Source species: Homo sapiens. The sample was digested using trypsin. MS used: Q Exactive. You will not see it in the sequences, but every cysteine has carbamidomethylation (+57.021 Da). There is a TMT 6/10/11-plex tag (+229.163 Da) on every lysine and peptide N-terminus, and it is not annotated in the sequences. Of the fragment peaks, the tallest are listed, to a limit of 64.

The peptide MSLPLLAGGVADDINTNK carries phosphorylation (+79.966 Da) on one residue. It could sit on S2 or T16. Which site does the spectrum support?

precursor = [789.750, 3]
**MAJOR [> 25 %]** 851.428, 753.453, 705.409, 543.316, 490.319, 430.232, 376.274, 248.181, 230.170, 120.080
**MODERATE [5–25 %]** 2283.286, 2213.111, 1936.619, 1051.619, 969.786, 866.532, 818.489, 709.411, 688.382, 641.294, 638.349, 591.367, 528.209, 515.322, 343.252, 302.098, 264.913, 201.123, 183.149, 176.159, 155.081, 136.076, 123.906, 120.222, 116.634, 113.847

site: S2 | peptide: MS[+79.9663]LPLLAGGVADDINTNK. Putting the modification on S2 matches y3 at 591.367, y4 at 705.409 and b5 at 851.428; putting it on T16 does not.

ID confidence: very strong, 99%
Fragment annotation: intact tag at 230.170, internal ADD at 302.098, y1 at 376.274, b2-H3PO4 at 430.232, y2 at 490.319, b2 at 528.209, b3-H3PO4 at 543.316, y3 at 591.367, b3 at 641.294, y4-NH3 at 688.382, y4 at 705.409, b5-H3PO4 at 753.453, y5 at 818.489, b5 at 851.428, b6-H3PO4 at 866.532, b9-H3PO4 at 1051.619